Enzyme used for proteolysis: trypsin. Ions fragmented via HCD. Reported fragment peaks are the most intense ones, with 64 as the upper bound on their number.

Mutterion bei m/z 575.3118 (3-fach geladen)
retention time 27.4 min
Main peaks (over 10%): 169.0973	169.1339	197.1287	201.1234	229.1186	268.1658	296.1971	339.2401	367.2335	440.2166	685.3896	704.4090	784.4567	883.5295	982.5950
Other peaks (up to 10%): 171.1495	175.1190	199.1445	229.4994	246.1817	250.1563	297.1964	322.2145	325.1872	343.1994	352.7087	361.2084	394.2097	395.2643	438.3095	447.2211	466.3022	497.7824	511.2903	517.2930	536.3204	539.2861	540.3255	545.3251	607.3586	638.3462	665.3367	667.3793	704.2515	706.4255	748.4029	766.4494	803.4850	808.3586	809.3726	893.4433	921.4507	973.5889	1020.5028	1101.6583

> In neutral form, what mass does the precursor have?
Applying (m/z − 1.00728) × 3 yields 1722.914 Da.

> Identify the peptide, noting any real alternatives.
{"VEAADHQGIVPAVYVR": 0.99}

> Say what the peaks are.
704.4090 = y6 | 229.1186 = b2 | 201.1234 = a2 | 808.3586 = b8 | 921.4507 = b9 | 607.3586 = y5 | 536.3204 = y4 | 352.7087 = y6^2+ | 973.5889 = y9 | 1101.6583 = y10 | 748.4029 = y14^2+ | 803.4850 = y7 | 175.1190 = y1 | 893.4433 = a9 | 1020.5028 = b10

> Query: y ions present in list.
y1, y4, y5, y6, y7, y9, y10 and y14.

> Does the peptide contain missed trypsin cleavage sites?
None.

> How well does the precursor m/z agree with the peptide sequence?
The m/z calculates to 575.3090, so the error is +4.8 ppm.

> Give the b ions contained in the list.
b2, b8, b9 and b10.